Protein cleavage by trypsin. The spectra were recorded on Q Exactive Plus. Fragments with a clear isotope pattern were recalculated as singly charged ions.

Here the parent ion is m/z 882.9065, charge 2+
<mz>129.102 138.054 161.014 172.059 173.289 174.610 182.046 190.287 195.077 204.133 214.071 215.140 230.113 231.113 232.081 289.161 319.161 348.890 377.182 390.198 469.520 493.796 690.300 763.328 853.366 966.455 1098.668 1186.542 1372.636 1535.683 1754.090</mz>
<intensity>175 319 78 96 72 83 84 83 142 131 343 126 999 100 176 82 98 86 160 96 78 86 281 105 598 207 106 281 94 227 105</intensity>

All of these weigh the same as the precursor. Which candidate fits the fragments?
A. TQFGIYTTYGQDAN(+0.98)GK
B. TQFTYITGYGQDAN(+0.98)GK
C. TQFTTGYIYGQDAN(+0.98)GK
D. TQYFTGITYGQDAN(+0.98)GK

Answer: C
Looking at matched b and y ions, we get 8 for A, 8 for B, 10 for C and 8 for D.

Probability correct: 99%
Ions assigned: 129.102: y1-18 | 204.133: y2 | 230.113: b2 | 319.161: y3 | 377.182: b3 | 390.198: y4 | 690.300: y7 | 853.366: y8 | 966.455: y9 | 1186.542: y11 | 1535.683: y14